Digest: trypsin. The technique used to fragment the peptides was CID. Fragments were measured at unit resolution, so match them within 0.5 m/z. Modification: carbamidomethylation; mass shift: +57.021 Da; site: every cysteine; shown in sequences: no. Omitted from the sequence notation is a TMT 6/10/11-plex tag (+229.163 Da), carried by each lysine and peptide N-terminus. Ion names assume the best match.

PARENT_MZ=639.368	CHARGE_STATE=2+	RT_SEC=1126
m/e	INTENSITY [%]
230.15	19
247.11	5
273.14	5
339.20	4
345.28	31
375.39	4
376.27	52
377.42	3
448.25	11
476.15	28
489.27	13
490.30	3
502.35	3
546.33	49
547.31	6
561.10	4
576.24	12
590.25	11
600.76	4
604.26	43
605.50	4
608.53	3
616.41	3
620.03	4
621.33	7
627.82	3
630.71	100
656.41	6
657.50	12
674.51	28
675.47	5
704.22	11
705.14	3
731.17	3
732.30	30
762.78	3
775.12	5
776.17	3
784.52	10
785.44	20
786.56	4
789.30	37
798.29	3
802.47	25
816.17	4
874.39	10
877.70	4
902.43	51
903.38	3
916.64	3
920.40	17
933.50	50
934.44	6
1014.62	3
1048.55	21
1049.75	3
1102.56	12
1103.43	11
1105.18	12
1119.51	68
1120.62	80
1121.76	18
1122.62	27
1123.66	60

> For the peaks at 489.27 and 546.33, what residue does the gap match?
Delta = 57.06; match: glycine (G) (residue mass 57.02).

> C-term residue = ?
Lysine, K.

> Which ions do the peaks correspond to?
prec-H2O++ = 630.71, y1 = 376.27, b6 = 902.43, y6 = 933.50, y3 = 546.33, b3 = 604.26, b5 = 789.30, b1 = 345.28, b4 = 732.30, b2 = 476.15, y4 = 674.51, y5 = 802.47, y5-NH3 = 785.44, y2 = 489.27, a3 = 576.24, a2 = 448.25, a6 = 874.39, y4-H2O = 656.41, y3 13C = 547.31, y6 13C = 934.44, y4 13C = 675.47, y5-NH3 13C = 786.56, y2 13C = 490.30, b6 13C = 903.38, y1 13C = 377.42

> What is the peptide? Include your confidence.
1) DMQQGLK (prob. 0.99)

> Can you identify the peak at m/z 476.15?
That's b2 at m/z 476.15, in other words the first 2 residues (DM), charge 1+.